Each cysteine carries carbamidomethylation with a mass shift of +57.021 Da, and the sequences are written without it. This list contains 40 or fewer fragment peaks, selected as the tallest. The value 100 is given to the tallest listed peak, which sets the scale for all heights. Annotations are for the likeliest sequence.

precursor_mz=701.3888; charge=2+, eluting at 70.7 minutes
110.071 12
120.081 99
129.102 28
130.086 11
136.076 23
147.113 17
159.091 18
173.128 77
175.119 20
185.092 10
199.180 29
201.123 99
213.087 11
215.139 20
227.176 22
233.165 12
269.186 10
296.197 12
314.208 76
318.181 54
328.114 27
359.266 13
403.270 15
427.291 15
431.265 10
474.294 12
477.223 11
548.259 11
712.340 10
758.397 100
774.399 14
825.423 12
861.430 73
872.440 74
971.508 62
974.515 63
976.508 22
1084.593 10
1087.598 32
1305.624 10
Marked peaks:
758.397: y8
120.081: imm F
872.440: y9
971.508: y10
318.181: b3
175.119: y1
403.270: a4
548.259: y6
477.223: y5
431.265: b4
1084.593: y11
Plausible peptides:
  LGFIVNPIAGMGGR, 99%
PTMs: none
Theoretical neutral mass: 1400.7598 Da
Precursor error: +2.3 ppm
Explained intensity: 37%
Bonds covered: 7 of 13
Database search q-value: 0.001

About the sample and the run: The protease used was trypsin. Acquired on Orbitrap Exploris 480 with HCD.